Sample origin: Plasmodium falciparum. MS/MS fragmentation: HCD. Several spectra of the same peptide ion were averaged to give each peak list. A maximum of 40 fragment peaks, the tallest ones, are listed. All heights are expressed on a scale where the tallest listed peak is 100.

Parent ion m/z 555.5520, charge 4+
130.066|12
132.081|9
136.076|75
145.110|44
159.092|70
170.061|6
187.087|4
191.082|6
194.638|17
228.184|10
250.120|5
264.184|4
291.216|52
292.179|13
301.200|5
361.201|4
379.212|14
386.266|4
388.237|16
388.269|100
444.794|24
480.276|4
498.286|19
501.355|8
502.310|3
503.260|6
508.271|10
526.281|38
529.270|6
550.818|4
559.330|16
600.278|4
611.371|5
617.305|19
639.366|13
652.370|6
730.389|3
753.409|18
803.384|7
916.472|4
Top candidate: [+144.1021]-FSFLNYWNDK[+144.1021]DIPK[+144.1021] 99%
Modified residues: an iTRAQ 4-plex tag on the N-terminus, an iTRAQ 4-plex tag on K10 and an iTRAQ 4-plex tag on K14
Molecular formula: C98[13C]9H155N22[15N]3O26
Share of listed intensity explained: 88%
Bond coverage: 12 of 13
Order not fixed by the main ion series: K10-D11
Ion assignments: 136.076 -> Imm-Y, 145.110 -> whole tag, 159.092 -> Imm-W, 194.638 -> y2++, 264.184 -> a1, 291.216 -> y1, 292.179 -> b1, 361.201 -> b2-H2O, 379.212 -> b2, 388.237 -> internal DK[+144.1021], 388.269 -> y2, 444.794 -> y5++, 498.286 -> a3, 501.355 -> y3, 502.310 -> y6++, 503.260 -> internal DK[+144.1021]D, 508.271 -> b3-H2O, 526.281 -> b3, 550.818 -> y7-NH3++, 559.330 -> y7++, 611.371 -> a4, 617.305 -> internal NDK[+144.1021]D, 639.366 -> b4, 652.370 -> y8++, 753.409 -> b5, 916.472 -> b6